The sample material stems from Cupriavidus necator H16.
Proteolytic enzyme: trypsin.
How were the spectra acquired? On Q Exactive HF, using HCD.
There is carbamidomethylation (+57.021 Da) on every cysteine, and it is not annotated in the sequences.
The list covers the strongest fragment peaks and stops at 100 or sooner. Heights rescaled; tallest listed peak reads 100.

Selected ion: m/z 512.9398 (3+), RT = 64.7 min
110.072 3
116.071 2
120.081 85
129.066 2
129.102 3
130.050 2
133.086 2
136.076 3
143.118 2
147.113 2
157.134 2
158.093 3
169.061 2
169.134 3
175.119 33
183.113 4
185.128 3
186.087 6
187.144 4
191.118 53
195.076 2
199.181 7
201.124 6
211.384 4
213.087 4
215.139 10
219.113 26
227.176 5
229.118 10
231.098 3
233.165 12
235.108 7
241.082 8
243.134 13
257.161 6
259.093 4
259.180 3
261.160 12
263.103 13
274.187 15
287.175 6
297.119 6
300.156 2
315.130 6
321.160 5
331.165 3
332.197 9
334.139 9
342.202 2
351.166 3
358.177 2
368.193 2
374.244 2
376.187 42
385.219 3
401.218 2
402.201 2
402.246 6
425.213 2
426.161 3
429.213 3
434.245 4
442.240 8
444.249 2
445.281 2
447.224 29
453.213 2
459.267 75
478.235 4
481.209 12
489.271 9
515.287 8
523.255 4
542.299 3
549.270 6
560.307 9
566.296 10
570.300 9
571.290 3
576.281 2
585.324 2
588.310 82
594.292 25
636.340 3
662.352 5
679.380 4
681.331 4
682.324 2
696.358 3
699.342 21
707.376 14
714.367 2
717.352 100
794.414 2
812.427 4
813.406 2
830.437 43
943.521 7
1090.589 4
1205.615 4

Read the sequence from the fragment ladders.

Given a precursor m/z of 512.9398 and a charge of 3+, the neutral mass equals 1535.798 Da.

With water plus a proton (19.018) as the starting point, the y ladder from the C-terminus reads:
y1 175.119: +156.101 = R
y2 274.187: +99.068 = V
y3 402.246: +128.059 = Q
y4 459.267: +57.021 = G
y5 588.310: +129.043 = E
y6 717.352: +129.042 = E
y7 830.437: +113.085 = L/I
y8 943.521: +113.084 = L/I
y9 1090.589: +147.068 = F
y10 1205.615: +115.026 = D
Step from the final y ion to the whole peptide (MH+): 331.19 = an unread stretch

b ions: N-terminus first, starting mass one proton (1.007):
b2 219.113: +218.106 = a gap consistent with A + F
b3 332.197: +113.084 = L/I
b4 447.224: +115.027 = D
b5 594.292: +147.068 = F
b6 707.376: +113.084 = L/I

Putting the steps together: <gap 218.106>LDFLLEEGQVR. This is not a full sequence. L is written for L/I.

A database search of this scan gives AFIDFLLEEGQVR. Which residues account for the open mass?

218.106: AF, 218.106 by calculation
Peptide mass: 1535.798 Da (calculated).

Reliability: 99%
Annotated peaks: 120.081 imm. F, 158.093 y1-NH3, 175.119 y1, 186.087 GQ internal, 191.118 a2, 199.181 LL-CO internal, 201.124 ID-CO internal, 215.139 LE-CO internal, 219.113 b2, 227.176 LL internal, 229.118 ID internal, 231.098 EE-CO internal, 233.165 FI-CO internal, 235.108 DF-CO internal, 241.082 EE-H2O internal, 243.134 LE internal, 257.161 y2-NH3, 259.093 EE internal, 261.160 FI internal, 263.103 DF internal, 274.187 y2, 297.119 EGQ-H2O internal, 315.130 EGQ internal, 332.197 b3, 374.244 FLL internal, 376.187 FID internal, 385.219 y3-NH3, 402.246 y3, 429.213 b4-H2O, 442.240 y4-NH3, 447.224 b4, 459.267 y4, 489.271 IDFL internal, 523.255 FIDF internal, 566.296 a5, 570.300 y5-H2O, 576.281 b5-H2O, 588.310 y5, 594.292 b5, 679.380 a6, 699.342 y6-H2O, 707.376 b6, 717.352 y6, 812.427 y7-H2O, 813.406 y7-NH3, 830.437 y7, 943.521 y8, 1090.589 y9, 1205.615 y10